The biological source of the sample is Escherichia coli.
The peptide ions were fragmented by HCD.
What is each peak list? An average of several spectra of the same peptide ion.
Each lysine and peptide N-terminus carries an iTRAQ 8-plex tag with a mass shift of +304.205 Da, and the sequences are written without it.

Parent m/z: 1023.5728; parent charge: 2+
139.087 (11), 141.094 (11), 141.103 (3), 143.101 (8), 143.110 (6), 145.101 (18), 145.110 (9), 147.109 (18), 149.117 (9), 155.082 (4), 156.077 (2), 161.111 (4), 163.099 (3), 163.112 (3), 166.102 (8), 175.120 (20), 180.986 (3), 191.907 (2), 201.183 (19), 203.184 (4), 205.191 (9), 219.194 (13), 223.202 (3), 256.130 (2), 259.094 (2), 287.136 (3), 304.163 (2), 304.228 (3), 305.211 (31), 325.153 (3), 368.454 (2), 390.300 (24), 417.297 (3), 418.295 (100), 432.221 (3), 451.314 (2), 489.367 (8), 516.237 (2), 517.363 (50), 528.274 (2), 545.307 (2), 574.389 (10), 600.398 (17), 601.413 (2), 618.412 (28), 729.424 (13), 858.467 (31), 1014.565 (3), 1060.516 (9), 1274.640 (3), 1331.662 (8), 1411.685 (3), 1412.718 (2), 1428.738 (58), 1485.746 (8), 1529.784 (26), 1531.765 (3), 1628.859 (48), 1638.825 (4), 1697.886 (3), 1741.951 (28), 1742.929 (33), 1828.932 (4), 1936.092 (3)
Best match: IVTPGTISDEALLQER (very strong, 99%)
PTMs: only the fixed ones | Bond coverage: 12 of 15 | Protein match: DNA mismatch repair protein MutS (mutS, P23909) | Protein positions: 113-128 | Order taken from the database: T6-I7, S8-D9, A11-L12
Marked peaks:
175.120,y1
304.163,y2
432.221,y3
545.307,y4
729.424,y6
858.467,y7
1060.516,y9
1274.640,y11
1331.662,y12
1428.738,y13
1529.784,y14
1628.859,y15
418.295,b1
517.363,b2
618.412,b3
287.136,y2-NH3
528.274,y4-NH3
1411.685,y13-NH3
600.398,b3-H2O
390.300,a1
489.367,a2
1014.565,prec-H2O^2+
155.082,int. PG
256.130,int. TPG
305.211,tag ion